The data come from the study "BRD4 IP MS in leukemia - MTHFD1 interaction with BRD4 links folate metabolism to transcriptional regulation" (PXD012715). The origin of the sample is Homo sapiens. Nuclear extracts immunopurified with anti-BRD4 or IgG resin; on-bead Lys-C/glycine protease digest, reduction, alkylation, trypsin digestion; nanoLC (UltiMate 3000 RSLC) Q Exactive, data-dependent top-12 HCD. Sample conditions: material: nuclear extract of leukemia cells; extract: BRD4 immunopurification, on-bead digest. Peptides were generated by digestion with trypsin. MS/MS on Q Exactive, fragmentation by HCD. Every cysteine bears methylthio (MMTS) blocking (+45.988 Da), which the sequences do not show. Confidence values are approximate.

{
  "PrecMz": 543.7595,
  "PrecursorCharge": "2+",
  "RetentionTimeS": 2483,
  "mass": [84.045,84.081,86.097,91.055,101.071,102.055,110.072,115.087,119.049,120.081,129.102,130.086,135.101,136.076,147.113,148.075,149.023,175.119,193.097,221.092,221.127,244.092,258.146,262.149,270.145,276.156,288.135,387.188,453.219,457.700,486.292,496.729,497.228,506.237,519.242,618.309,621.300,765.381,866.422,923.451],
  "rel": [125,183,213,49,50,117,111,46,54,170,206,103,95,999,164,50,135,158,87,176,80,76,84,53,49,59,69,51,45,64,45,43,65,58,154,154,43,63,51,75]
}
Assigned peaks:
mz,ion
84.045,E-H2O immonium
84.081,K-NH3 immonium
102.055,E immonium
120.081,F immonium
129.102,y1-H2O
130.086,y1-NH3
136.076,Y immonium
147.113,y1
193.097,a2
221.092,b2
244.092,int(NE)
258.146,y2-H2O
276.156,y2
387.188,y3-H2O
453.219,y8-H2O++
519.242,y4
618.309,y5
765.381,y6
866.422,y7
923.451,y8
Interpretation: YGTFVNEEK - 99%
Modifications: none
Monoisotopic mass: 1085.5029 Da
Explained intensity: 67%
Backbone bonds with an ion: 7 of 8
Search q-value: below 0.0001
Source protein: Nibrin (NBN, O60934)
Order taken from the database: N6-E7